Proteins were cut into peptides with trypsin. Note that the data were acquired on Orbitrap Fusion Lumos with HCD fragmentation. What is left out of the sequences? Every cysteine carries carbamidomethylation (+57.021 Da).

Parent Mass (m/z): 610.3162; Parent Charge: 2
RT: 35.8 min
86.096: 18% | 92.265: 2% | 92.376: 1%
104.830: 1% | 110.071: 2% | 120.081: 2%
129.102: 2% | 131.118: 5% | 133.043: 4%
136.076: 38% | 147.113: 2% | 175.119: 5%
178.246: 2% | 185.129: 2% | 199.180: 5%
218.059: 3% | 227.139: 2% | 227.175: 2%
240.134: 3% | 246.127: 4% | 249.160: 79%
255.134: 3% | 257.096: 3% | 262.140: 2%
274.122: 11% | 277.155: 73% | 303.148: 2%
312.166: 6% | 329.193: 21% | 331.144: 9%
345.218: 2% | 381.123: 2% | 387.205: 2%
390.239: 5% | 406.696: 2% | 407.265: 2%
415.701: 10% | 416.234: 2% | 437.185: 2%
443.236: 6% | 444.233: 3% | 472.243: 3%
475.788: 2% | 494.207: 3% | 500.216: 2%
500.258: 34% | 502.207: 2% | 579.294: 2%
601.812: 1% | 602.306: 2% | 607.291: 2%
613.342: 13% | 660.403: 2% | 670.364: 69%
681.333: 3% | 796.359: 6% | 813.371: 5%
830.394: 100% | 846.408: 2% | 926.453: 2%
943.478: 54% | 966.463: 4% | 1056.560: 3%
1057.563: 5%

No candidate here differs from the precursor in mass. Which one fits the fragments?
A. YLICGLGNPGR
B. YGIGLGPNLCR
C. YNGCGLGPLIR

Answer: A

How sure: 99%
Assignments: y8 830.39, a2 249.16, b2 277.16, y7 670.36, y9 943.48, imm(Y) 136.08, y5 500.26, y3 329.19, imm(L/I) 86.10, y6 613.34, internal IC 274.12, y8++ 415.70, internal ICG 331.14, y3-NH3 312.17, y4 443.24, y1 175.12, internal LI-CO 199.18, b3 390.24, y8-NH3 813.37, imm(C(cam)) 133.04, internal IC-CO 246.13, y9++ 472.24, internal CG 218.06, y10 1056.56, b5 607.29, internal LI 227.18, internal LIC 387.21, a5 579.29, y9-NH3 926.45